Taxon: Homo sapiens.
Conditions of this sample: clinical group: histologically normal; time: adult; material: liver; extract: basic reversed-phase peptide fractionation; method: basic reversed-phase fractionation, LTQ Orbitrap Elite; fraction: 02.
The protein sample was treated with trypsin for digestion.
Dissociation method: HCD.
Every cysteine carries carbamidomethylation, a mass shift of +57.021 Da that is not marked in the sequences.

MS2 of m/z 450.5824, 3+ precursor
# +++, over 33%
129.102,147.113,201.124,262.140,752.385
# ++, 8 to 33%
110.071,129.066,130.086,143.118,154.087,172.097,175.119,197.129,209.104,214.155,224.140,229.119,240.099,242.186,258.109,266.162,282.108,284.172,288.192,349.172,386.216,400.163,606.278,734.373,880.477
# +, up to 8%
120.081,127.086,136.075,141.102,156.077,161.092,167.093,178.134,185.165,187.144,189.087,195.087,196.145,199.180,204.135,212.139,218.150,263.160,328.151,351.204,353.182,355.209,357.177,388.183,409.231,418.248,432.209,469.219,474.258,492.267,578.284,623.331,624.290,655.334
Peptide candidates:
* VEQLKPYHAHK - firm
PTMs: none; Calculated monoisotopic mass: 1348.7252 Da; Bond coverage: 9 of 10; Protein's organism: Homo sapiens; Observed mass: 1348.725 Da; Residues the ladder does not order: V1-E2
Annotation:
129.102: y1-H2O
147.113: y1
752.385: y6
201.124: a2
110.071: H immonium
130.086: y1-NH3
284.172: y2
880.477: y7
229.119: b2
266.162: y2-H2O
606.278: int. PYHAH
355.209: y3
357.177: b3
469.219: int. PYHA
492.267: y4
655.334: y5
136.075: Y immonium
474.258: y4-H2O